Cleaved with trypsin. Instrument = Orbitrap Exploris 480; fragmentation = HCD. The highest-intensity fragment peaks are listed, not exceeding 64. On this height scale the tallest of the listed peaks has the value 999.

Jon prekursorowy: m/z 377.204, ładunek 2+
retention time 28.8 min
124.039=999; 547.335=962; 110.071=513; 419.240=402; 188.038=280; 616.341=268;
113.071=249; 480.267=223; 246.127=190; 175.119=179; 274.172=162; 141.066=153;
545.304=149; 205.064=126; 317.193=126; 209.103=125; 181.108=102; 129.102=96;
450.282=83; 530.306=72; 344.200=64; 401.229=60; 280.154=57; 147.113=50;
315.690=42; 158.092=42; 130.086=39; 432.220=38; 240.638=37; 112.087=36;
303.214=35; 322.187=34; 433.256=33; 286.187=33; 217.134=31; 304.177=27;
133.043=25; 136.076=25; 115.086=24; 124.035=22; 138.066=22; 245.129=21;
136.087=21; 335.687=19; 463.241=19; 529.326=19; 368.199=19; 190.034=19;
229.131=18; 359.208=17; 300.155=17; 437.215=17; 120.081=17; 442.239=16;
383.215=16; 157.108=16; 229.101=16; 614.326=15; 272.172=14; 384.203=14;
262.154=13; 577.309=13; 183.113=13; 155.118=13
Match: HALDAAR
Conf.: confident, 98%
Mods: none
Cleavages seen: 5 of 6
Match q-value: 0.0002
Observed mass: 752.393 Da
Cleavage: one end was not made by the enzyme
Annotation:
ion	m/z
imm(H)	110.071
imm(R-NH3)	112.087
y1-H2O	157.108
y1-NH3	158.092
y1	175.119
a2	181.108
b2	209.103
y2-NH3	229.131
internal ALD	300.155
b3-H2O	304.177
y3	317.193
b3	322.187
precursor-H2O++	368.199
y4	432.220
b4	437.215
y5	545.304
y6	616.341